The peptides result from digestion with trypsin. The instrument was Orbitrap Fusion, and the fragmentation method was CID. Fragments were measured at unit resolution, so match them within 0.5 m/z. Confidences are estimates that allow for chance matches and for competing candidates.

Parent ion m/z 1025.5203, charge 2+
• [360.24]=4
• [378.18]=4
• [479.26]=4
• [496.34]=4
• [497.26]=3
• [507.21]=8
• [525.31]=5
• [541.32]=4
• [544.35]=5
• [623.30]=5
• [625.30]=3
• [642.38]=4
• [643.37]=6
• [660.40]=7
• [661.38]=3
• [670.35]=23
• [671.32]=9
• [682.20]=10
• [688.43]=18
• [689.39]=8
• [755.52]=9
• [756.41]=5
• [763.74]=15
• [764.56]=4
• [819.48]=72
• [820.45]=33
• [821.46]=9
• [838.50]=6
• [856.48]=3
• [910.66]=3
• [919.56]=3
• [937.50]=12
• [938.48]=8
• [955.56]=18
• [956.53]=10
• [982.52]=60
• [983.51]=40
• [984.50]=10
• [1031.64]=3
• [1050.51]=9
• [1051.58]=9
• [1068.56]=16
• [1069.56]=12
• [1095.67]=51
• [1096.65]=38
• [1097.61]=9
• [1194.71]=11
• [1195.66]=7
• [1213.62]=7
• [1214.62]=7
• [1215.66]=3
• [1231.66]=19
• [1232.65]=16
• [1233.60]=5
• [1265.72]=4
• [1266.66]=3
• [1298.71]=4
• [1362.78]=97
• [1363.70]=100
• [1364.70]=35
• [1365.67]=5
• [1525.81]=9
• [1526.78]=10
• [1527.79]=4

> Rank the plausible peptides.
ETFFYPAVLYPVTAEM[Oxidation]R
Match probability: 99%

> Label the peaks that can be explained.
- b3-H2O, 360.24
- b3, 378.18
- b4-H2O, 507.21
- b4, 525.31
- y5, 623.30
- a5, 660.40
- b5-H2O, 670.35
- b5-H2O iso1, 671.32
- y12++, 682.20
- b5, 688.43
- b5 iso1, 689.39
- y13++, 763.74
- y7, 819.48
- y7 iso1, 820.45
- b7-H2O, 838.50
- b7, 856.48
- y15++, 910.66
- b8-H2O, 937.50
- b8-H2O iso1, 938.48
- b8, 955.56
- b8 iso1, 956.53
- y8, 982.52
- y8 iso1, 983.51
- b9-H2O, 1050.51
- b9, 1068.56
- b9 iso1, 1069.56
- y9, 1095.67
- y9 iso1, 1096.65
- y10, 1194.71
- y10 iso1, 1195.66
- b10-H2O, 1213.62
- b10-H2O iso1, 1214.62
- b10, 1231.66
- b10 iso1, 1232.65
- y11, 1265.72
- y11 iso1, 1266.66
- y12, 1362.78
- y12 iso1, 1363.70
- y13, 1525.81
- y13 iso1, 1526.78

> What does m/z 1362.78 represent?
m/z: 1362.78 | Ion: y12 | Description: the last 12 residues (PAVLYPVTAEMR), charge 1+

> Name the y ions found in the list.
y5, y7, y8, y9, y10, y11, y12, y13 and y15.